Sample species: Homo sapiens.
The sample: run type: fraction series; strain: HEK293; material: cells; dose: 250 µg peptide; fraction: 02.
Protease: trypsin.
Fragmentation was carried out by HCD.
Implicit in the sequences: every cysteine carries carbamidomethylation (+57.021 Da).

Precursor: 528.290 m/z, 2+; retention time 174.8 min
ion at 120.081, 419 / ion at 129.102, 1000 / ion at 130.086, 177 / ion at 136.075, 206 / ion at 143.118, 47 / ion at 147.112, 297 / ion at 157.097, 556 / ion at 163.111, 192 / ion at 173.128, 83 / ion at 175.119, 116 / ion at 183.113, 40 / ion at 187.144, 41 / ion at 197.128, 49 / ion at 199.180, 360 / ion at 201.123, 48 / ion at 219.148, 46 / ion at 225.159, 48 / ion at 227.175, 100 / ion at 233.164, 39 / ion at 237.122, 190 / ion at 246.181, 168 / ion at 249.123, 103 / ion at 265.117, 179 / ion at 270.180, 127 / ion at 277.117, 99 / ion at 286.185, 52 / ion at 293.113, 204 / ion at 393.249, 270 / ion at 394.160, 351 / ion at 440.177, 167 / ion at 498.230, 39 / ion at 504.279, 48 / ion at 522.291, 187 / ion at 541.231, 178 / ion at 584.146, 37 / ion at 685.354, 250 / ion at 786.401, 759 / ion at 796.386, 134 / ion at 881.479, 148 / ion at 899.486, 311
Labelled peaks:
m/z 120.081: immonium F
m/z 129.102: a1
m/z 130.086: y1-NH3
m/z 136.075: immonium Y
m/z 147.112: y1
m/z 157.097: b1
m/z 237.122: int. TY-CO
m/z 246.181: y2
m/z 249.123: int. EF-CO
m/z 265.117: int. TY
m/z 270.180: b2
m/z 277.117: int. EF
m/z 293.113: int. YE
m/z 393.249: y3
m/z 394.160: int. TYE
m/z 440.177: int. YEF
m/z 504.279: y4-H2O
m/z 522.291: y4
m/z 541.231: int. TYEF
m/z 685.354: y5
m/z 786.401: y6
m/z 881.479: y7-H2O
m/z 899.486: y7
Possible sequences:
  (+43.01)-LLTYEFVK (0.99)
Elemental formula: C51H78N10O14 | Calculated mass: 1054.5699 Da | Share of listed intensity explained: 81% | Bonds covered: 7 of 7 | Protein: Melanoma-associated antigen D1 (MAGED1, Q9Y5V3) | Measured neutral mass: 1054.565 Da